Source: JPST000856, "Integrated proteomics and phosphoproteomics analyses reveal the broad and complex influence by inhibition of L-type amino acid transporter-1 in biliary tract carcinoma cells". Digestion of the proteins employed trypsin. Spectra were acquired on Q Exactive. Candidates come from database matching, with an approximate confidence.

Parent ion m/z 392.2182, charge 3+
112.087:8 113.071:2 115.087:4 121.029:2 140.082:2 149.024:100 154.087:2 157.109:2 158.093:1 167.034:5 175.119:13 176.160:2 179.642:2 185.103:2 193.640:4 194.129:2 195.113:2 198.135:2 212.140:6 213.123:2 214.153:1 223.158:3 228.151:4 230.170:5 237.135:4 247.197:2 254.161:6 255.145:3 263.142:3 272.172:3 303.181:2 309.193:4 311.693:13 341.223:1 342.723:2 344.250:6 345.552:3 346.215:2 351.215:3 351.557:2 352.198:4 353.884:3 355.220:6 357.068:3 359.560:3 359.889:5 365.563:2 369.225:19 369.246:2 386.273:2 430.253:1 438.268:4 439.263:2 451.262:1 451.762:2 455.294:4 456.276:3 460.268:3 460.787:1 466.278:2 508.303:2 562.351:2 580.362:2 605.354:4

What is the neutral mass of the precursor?
Applying (m/z − 1.00728) × 3 yields 1173.633 Da.

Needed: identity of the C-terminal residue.
R, arginine.

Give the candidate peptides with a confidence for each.
(+229.16)-RS(+79.97)PRPPR
Reliability: 0.99
Alternatives: nothing close

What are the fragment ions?
175.119 y1 | 272.172 y2 | 369.225 y3 | 311.693 y5²⁺ | 386.273 b1 | 193.640 b1²⁺ | 157.109 y1-H2O | 158.093 y1-NH3 | 254.161 y2-H2O | 255.145 y2-NH3 | 351.215 y3-H2O | 352.198 y3-NH3 | 508.303 y4-NH3 | 605.354 y5-NH3 | 303.181 y5-NH3²⁺ | 455.294 b2-H3PO4 | 228.151 b2-H3PO4²⁺ | 359.560 parent-H3PO4³⁺ | 112.087 imm. R-NH3 | 230.170 cleaved tag

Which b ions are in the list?
b1.